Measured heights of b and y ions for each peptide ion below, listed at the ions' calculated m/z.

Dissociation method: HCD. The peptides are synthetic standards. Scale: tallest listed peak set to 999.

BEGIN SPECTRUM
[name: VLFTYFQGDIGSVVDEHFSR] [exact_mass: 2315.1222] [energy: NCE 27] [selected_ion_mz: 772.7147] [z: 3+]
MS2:
175.119[83](y1) 213.160[682](b2) 262.151[64](y2) 360.228[119](b3)
409.219[63](y3) 461.276[111](b4) 566.773[105](y10 2+) 623.315[129](y11 2+)
624.339[74](b5) 675.321[99](y5) 709.339[508](y13 2+) 790.348[186](y6)
846.902[999](y15 2+) 889.416[200](y7) 928.434[508](y16 2+) 978.958[536](y17 2+)
988.485[136](y8) 1052.492[681](y18 2+) 1075.517[74](y9) 1132.538[291](y10)
1245.622[108](y11) 1417.671[153](y13)
END SPECTRUM

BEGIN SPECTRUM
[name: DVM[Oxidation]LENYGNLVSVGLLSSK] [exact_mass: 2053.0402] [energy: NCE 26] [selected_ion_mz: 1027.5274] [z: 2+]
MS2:
147.113[37](y1) 215.103[51](b2) 234.145[121](y2) 321.177[437](y3)
362.138[735](b3) 434.261[273](y4) 475.222[293](b4) 547.345[81](y5)
604.265[305](b5) 604.366[792](y6) 703.435[214](y7) 718.308[128](b6)
790.467[999](y8) 846.962[29](y16 2+) 881.371[450](b7) 889.535[381](y9)
920.480[170](y17 2+) 938.392[53](b8) 970.014[8](y18 2+) 1002.619[189](y10)
1052.435[49](b9) 1116.662[139](y11) 1165.519[253](b10) 1173.684[805](y12)
1264.588[201](b11) 1336.747[309](y13) 1351.620[29](b12) 1450.790[441](y14)
1507.710[8](b14) 1579.833[182](y15) 1620.794[20](b15) 1692.917[87](y16)
1733.878[20](b16)
END SPECTRUM

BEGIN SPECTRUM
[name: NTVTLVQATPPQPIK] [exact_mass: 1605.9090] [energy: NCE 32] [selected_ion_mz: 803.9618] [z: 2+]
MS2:
147.113[53](y1) 216.098[177](b2) 260.197[9](y2) 315.166[94](b3)
357.250[231](y3) 416.214[121](b4) 485.308[11](y4) 529.298[75](b5)
582.361[84](y5) 628.366[56](b6) 679.414[999](y6) 780.461[256](y7)
827.462[33](b8) 851.499[224](y8) 928.510[14](b9) 979.557[354](y9)
1078.625[366](y10) 1191.710[117](y11) 1292.757[197](y12) 1391.826[30](y13)
END SPECTRUM

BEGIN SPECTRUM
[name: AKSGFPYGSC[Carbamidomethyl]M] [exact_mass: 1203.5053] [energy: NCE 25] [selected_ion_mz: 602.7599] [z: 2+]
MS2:
150.058[196](y1) 200.139[186](b2) 287.171[22](b3) 310.089[417](y2)
344.193[32](b4) 376.192[25](b7 2+) 397.121[75](y3) 404.703[31](b8 2+)
448.219[218](b9 2+) 454.142[110](y4) 491.261[428](b5) 528.234[50](b10 2+)
588.314[56](b6) 617.206[84](y5) 714.259[999](y6) 751.377[167](b7)
808.399[122](b8) 861.327[64](y7) 895.431[253](b9) 918.348[13](y8)
1005.380[71](y9) 1055.462[141](b10) 1133.475[12](y10)
END SPECTRUM

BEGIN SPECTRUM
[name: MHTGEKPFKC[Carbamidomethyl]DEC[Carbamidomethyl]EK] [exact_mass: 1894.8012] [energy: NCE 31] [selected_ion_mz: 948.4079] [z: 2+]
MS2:
269.107[914](b2) 370.154[402](b3) 436.186[185](y3) 556.218[497](b5)
565.229[255](y4) 666.297[160](b11 2+) 684.313[295](b6) 814.358[619](y13 2+)
840.286[197](y6) 875.355[371](b14 2+) 882.888[325](y14 2+) 1212.502[999](y9)
1331.587[173](b11) 1340.597[200](y10) 1526.661[245](y12) 1627.709[304](y13)
END SPECTRUM

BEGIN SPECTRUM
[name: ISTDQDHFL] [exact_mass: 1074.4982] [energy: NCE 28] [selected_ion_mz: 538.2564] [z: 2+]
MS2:
132.102[64](y1) 201.123[304](b2) 279.170[49](y2) 387.674[13](y6 2+)
416.229[89](y3) 438.198[70](y7 2+) 472.709[44](b8 2+) 481.714[44](y8 2+)
531.256[80](y4) 659.315[126](y5) 774.342[232](y6) 797.342[23](b7)
875.389[690](y7) 944.411[116](b8) 962.421[999](y8)
END SPECTRUM

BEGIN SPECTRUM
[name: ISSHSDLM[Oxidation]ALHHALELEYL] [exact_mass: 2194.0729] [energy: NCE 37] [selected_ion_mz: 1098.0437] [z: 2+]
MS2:
295.165[467](y2) 425.214[728](b4) 512.246[505](b5) 627.273[999](b6)
673.320[421](b12 2+) 708.838[392](b13 2+) 740.357[455](b7) 829.901[321](b15 2+)
887.393[423](b8) 958.430[513](b9) 1032.496[190](b18 2+) 1071.514[428](b10)
1208.573[268](b11)
END SPECTRUM

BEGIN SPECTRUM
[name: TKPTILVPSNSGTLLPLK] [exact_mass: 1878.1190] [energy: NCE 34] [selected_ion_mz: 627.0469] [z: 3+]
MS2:
147.113[241](y1) 230.150[196](b2) 260.197[92](y2) 327.713[44](b6 2+)
357.250[999](y3) 428.250[21](b4) 470.334[199](y4) 541.334[269](b5)
563.827[469](y11 2+) 583.418[94](y5) 598.338[18](b12 2+) 654.419[451](b6)
684.465[117](y6) 741.487[285](y7) 828.519[235](y8) 942.562[234](y9)
1029.594[266](y10) 1126.647[456](y11) 1225.715[35](y12)
END SPECTRUM